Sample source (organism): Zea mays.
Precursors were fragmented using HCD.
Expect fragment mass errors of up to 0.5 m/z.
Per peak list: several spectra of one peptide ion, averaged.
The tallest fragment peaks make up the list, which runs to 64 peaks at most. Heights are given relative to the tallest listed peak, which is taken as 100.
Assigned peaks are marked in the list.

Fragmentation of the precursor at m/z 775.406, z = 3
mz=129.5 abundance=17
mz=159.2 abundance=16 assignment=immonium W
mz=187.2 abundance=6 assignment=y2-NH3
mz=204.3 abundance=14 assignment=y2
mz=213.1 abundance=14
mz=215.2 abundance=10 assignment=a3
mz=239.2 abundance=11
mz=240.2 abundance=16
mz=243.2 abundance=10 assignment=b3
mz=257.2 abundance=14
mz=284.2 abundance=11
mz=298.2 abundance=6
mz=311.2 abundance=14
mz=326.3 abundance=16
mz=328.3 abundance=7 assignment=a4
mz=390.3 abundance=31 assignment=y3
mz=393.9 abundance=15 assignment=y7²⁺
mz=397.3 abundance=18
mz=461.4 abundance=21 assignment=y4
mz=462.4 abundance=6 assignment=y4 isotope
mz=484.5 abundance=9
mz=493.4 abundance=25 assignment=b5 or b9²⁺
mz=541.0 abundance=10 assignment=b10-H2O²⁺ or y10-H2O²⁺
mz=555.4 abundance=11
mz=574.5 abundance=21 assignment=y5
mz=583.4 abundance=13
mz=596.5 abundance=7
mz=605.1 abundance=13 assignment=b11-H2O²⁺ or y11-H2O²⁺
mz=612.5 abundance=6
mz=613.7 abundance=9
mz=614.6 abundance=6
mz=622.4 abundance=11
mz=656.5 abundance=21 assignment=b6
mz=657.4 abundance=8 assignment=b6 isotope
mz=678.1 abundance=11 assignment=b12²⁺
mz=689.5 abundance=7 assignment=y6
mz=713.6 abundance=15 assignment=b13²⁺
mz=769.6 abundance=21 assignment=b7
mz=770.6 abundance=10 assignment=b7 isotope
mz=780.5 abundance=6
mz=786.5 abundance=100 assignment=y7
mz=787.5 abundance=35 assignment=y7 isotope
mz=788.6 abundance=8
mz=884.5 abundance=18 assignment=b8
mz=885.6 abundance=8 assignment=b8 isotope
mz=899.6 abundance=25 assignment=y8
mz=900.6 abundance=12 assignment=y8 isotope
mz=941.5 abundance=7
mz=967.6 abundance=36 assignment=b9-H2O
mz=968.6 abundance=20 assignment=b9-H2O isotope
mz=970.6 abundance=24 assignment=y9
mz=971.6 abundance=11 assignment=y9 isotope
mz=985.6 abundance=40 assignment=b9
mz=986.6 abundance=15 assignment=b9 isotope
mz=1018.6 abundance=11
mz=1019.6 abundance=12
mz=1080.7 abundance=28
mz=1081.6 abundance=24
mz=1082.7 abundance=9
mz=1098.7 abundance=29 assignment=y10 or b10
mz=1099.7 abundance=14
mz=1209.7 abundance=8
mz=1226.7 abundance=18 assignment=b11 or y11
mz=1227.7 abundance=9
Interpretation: NGALHYIDTIQQALPDIAWGK 99%
Modified residues: none; Elemental formula: C106H162N28O31; Calculated monoisotopic mass: 2323.1961 Da; Intensity explained: 67%; Cleavages seen: 13 of 20